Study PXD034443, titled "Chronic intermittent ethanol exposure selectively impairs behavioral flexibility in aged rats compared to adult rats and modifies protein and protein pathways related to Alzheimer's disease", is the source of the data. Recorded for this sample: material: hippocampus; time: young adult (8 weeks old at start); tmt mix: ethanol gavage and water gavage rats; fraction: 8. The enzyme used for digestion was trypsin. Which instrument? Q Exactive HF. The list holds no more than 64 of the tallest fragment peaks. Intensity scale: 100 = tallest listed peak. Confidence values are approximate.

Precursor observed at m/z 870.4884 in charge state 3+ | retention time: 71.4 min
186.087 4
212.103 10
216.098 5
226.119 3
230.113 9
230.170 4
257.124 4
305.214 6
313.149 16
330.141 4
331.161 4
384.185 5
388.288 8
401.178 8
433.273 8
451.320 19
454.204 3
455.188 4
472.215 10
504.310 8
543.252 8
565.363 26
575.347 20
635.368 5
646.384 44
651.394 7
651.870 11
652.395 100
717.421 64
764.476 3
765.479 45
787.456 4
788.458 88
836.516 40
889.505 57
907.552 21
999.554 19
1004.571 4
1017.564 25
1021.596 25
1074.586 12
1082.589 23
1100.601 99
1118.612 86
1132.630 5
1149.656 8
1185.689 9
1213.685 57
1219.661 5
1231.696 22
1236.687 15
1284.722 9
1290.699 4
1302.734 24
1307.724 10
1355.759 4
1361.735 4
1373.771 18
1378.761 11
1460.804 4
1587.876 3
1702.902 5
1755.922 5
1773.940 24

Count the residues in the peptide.
Residues: 21.

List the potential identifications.
(tmtpro)-QAAAAATQTIAASQNAAISNK(tmtpro) - 99%

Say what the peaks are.
y3+ at 652.40 | b9-H2O+ at 1100.60 | b6+ at 788.46 | b9+ at 1118.61 | b5+ at 717.42 | b7+ at 889.51 | b10-H2O+ at 1213.69 | y4+ at 765.48 | b4+ at 646.38 | y5+ at 836.52 | y2+ at 565.36 | b8+ at 1017.56 | y7+ at 1021.60 | b11+ at 1302.73 | b16+ at 1773.94 | b10+ at 1231.70 | y6+ at 907.55 | b3+ at 575.35 | y1+ at 451.32 | b8-H2O+ at 999.55 | b12+ at 1373.77 | internal TQT-H2O at 313.15 | y9+ at 1236.69 | y11+ at 1378.76 | y10+ at 1307.72 | internal TQ-H2O at 212.10 | b11-H2O+ at 1284.72 | internal TQ at 230.11 | y8+ at 1149.66 | internal ASQN at 401.18 | b1+ at 433.27 | b2+ at 504.31 | tag ion at 305.21 | b15+ at 1702.90 | b16-H2O+ at 1755.92 | internal SQ at 216.10 | y8-NH3+ at 1132.63 | y9-NH3+ at 1219.66 | y3-NH3+ at 635.37 | y7-NH3+ at 1004.57 | y10-NH3+ at 1290.70 | b13+ at 1460.80 | internal NAA at 257.12 | internal TQT at 331.16 | internal NA at 186.09 | y11-NH3+ at 1361.74 | b12-H2O+ at 1355.76 | internal SQN at 330.14

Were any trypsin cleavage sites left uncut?
None were missed.